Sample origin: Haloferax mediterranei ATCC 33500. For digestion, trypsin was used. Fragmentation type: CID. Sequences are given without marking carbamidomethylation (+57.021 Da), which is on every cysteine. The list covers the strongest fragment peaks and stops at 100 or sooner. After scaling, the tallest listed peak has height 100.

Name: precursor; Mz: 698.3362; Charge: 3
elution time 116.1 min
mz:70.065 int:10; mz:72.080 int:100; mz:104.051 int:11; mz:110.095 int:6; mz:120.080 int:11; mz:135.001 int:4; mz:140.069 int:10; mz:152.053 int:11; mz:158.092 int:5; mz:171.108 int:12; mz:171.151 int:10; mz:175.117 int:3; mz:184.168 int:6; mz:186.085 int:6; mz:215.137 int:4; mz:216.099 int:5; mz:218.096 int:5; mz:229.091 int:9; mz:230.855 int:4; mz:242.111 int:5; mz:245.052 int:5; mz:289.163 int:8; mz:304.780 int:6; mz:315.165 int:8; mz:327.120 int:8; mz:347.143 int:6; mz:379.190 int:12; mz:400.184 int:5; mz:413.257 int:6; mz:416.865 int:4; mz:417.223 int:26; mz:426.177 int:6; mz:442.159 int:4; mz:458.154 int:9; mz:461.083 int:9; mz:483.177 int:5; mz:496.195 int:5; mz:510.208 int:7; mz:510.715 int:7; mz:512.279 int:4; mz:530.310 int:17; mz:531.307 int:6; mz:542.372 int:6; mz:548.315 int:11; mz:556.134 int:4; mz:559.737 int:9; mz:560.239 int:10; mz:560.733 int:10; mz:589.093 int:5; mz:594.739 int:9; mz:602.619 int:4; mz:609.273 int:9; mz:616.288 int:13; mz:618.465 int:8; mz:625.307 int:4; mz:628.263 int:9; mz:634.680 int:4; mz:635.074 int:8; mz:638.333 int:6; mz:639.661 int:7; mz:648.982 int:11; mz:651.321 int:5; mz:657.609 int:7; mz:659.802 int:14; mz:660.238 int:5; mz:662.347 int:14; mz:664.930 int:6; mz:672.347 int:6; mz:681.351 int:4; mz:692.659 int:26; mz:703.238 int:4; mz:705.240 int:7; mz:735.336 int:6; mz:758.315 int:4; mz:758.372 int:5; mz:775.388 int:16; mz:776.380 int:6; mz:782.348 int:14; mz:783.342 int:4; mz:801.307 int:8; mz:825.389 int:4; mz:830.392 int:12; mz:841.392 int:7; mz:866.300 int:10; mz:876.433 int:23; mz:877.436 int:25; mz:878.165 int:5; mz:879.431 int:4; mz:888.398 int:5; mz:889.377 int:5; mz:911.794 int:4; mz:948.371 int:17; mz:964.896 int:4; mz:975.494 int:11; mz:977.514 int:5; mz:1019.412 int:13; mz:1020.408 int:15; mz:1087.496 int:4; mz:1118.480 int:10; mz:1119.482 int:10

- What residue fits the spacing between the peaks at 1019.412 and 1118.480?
  The gap is 99.068, which matches valine (V), residue mass 99.068.

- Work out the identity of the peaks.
  175.117 → y1 +R
289.163 → y2 +N
417.223 → y4 +GA
530.310 → y5 +L
775.388 → y7 +NM
876.433 → y8 +T
975.494 → y9 +V
801.307 → b7
948.371 → b8 +F
1019.412 → b9 +A
1118.480 → b10 +V
158.092 → y1-NH3
758.372 → y7-NH3
638.333 → y12-NH3(2+)
692.659 → precursor-NH3(3+)
315.165 → int. VTN
442.159 → int. PNDD
70.065 → imm(P)
72.080 → imm(V)
104.051 → imm(M)
120.080 → imm(F)
877.436 → y8 iso1
1020.408 → b9 iso1
1119.482 → b10 iso1

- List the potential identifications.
  MPNDDEVFAVVTNMLGANR (confidence 90%)

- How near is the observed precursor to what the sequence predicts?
  Error in ppm: +7.2 (calculated m/z 698.3312).